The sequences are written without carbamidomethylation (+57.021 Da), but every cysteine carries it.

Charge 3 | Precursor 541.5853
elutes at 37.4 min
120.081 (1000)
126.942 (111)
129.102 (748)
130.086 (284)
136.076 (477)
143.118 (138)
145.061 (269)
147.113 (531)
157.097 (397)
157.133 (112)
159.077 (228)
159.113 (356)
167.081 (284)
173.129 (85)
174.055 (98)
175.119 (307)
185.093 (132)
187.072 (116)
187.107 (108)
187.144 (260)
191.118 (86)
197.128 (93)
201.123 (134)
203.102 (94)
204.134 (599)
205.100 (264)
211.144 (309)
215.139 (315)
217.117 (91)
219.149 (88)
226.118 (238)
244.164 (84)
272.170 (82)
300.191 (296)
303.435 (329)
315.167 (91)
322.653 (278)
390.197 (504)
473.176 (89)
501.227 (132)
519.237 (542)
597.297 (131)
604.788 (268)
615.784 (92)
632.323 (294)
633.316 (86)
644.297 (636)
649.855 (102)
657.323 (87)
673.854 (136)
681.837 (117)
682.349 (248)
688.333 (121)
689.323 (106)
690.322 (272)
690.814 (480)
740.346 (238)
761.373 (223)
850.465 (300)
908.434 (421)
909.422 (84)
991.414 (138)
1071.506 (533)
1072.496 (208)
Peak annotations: Imm-F 120.081 | y1-H2O 129.102 | y1-NH3 130.086 | Imm-Y 136.076 | b2 145.061 | y1 147.113 | internal-EG-CO 159.077 | internal-EG 187.072 | y2-NH3 187.107 | y2 204.134 | b3-H2O 226.118 | y3-H2O 315.167 | y4 390.197 | y5-H2O 501.227 | y5 519.237 | y10++ 604.788 | y6 632.323 | y12++ 690.322 | y7 761.373 | y8 908.434 | b9 991.414 | y9 1071.506
Candidates:
#1 GSVNGHYFEIEGEGK (confidence 99%)
Modifications: none; Calculated monoisotopic mass: 1621.7372 Da; Precursor error: -2.0 ppm; Intensity explained: 50%; Cleavages seen: 11 of 14; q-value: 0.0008; Order not shown by the fragments: G1-S2, N4-G5, G12-E13

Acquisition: Protease used: trypsin. Ion dissociation was performed by HCD.